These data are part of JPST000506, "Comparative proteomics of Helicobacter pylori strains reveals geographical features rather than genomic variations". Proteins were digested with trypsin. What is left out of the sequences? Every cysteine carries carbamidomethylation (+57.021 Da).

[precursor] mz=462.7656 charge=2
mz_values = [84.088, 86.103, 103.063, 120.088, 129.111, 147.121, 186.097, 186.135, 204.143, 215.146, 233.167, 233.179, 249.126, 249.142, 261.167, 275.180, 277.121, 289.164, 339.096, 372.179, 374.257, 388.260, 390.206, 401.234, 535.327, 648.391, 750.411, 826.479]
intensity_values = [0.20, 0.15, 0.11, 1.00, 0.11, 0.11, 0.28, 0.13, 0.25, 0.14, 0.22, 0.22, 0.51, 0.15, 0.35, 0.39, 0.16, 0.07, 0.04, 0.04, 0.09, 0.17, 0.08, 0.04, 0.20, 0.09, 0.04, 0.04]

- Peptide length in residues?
  Length: 8 residues.

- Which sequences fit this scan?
  FELFIAGK
Confidence: secure, 99%
Close rivals: none in contention

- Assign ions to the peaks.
  249.13,a2+
535.33,y5+
388.26,y4+
277.12,b2+
390.21,b3+

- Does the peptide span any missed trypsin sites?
  No missed sites.

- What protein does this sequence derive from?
  Lysine--tRNA ligase (lysS, P56126, Helicobacter pylori), residues 401 to 408.

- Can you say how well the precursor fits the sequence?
  Calculation gives m/z 462.7631, hence an error of +5.4 ppm.

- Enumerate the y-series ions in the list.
  y4 and y5.